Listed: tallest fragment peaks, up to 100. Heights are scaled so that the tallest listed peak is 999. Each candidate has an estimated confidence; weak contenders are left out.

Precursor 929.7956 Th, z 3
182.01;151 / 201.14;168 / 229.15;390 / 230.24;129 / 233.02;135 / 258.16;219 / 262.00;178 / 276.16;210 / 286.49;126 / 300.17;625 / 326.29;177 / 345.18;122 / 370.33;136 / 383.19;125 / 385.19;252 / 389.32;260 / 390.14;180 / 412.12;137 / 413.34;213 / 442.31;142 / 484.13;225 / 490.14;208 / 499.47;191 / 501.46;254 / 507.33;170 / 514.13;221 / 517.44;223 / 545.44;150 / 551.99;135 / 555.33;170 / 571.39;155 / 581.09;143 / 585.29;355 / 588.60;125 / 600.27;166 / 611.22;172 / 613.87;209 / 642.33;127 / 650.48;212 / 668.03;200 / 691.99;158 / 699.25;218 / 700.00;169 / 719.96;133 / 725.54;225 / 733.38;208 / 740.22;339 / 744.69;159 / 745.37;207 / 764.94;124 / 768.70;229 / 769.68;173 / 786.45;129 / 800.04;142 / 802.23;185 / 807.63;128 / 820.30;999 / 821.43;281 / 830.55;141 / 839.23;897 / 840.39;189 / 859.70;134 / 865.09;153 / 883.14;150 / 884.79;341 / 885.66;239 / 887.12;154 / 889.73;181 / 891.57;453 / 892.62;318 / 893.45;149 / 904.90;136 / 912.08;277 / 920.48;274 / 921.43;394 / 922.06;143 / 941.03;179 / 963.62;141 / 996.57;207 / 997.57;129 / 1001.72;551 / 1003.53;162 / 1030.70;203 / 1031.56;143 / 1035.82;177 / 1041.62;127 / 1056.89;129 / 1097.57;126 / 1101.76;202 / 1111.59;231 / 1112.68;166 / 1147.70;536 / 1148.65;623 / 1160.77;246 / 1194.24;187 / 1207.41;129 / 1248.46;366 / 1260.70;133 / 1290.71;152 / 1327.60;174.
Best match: VEAITQGSPLDPATM[+15.9949]IGAQASSEQLEK (0.99)
Elemental formula: C117H195N31O45S
Monoisotopic mass: 2786.3644 Da
Error: +0.2 ppm
Intensity explained: 36%
Protein's organism: Methylorubrum extorquens
Observed mass: 2786.365 Da
Order taken from the database: V1-E2, T5-Q6, P9-L10, P12-M15, G17-A18, S22-E23, E26-K27
Fragment matches: y2 at 276.16 | y3 at 389.32 | y4 at 517.44 | y6 at 733.38 | y7 at 820.30 | y8 at 891.57 | y11 at 1147.70 | y12 at 1260.70 | y16^2 at 839.23 | y19^2 at 1001.72 | b2 at 229.15 | b3 at 300.17 | b4 at 413.34 | b6 at 642.33 | b7 at 699.25 | b8 at 786.45 | b10 at 996.57 | b11 at 1111.59 | b18^2 at 884.79 | a2 at 201.14 | y7 13C at 821.43 | y8 13C at 892.62 | b10 13C at 997.57 | b11 13C at 1112.68

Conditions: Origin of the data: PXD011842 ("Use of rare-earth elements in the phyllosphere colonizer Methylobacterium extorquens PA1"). Sampled organism(s): Methylorubrum extorquens PA1. Proteins were subjected to digestion with trypsin. Acquired on Orbitrap Fusion with HCD. Fragments were measured at unit resolution, so match them within 0.5 m/z.